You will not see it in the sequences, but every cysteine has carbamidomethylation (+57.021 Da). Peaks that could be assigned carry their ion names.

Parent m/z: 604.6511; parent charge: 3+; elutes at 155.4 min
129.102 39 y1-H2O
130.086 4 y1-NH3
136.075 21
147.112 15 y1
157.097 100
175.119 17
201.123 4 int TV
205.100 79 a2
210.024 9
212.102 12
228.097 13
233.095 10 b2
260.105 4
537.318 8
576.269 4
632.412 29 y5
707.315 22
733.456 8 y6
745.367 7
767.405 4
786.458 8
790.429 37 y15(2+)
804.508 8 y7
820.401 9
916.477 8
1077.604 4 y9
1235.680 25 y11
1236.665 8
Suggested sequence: TMGSTVSACLATPFKIK, 90%
PTMs: only the fixed ones | Monoisotopic mass: 1810.9321 Da | Share of listed intensity explained: 51% | Source protein: 3-oxoacyl-[acyl-carrier-protein] synthase 1 (fabB, Q88FC3) | Organism: Pseudomonas putida | Observed mass: 1810.931 Da | Residues the ladder does not order: T1-M2, G3-V6, S7-A8, C9-L10, P13-I16

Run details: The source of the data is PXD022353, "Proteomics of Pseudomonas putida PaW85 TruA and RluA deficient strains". Sample species: Pseudomonas putida KT2440. Sample details: strain: PaW85 (KT2440 isogenic); material: whole cells; genotype: truA deletion; medium: M9 glucose + casamino acids; time: mid-log phase. Proteins were subjected to digestion with trypsin. Instrument for these spectra: LTQ Orbitrap XL.